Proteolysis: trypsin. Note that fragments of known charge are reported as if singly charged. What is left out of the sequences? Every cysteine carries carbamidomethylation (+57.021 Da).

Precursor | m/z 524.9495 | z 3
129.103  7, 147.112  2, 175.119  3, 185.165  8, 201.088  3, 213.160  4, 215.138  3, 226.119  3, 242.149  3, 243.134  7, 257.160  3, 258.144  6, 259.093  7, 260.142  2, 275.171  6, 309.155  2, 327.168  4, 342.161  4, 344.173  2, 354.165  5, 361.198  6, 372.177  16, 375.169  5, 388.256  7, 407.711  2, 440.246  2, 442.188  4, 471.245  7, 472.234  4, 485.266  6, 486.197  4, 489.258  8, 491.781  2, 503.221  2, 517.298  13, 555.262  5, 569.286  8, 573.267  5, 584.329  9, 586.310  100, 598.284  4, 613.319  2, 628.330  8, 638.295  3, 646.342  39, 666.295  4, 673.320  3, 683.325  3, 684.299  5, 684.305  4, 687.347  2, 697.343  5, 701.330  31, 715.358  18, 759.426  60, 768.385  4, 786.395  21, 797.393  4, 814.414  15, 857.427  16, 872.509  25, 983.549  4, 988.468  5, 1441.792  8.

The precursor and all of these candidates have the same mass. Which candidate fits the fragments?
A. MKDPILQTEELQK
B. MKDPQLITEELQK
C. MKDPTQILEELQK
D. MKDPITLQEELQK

Best fit: C

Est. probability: 0.99
Fragment annotation:
759.426  y6
646.342  y5
701.330  b6
872.509  y7
372.177  int LEE
814.414  b7
517.298  y4
1441.792  y12
628.330  y5-H2O
259.093  int EE
388.256  y3
243.134  int LE
129.103  y1-H2O
275.171  y2
258.144  y2-NH3
354.165  int LEE-H2O
555.262  b5-H2O
573.267  b5
375.169  b3
983.549  y8-NH3
797.393  b7-NH3
342.161  b6-H2O++
327.168  int PTQ
684.305  b6-NH3
257.160  y2-H2O
683.325  b6-H2O
242.149  int QI
215.138  int LE-CO
260.142  b2
147.112  y1
309.155  int PTQ-H2O
407.711  b7++
491.781  y8-H2O++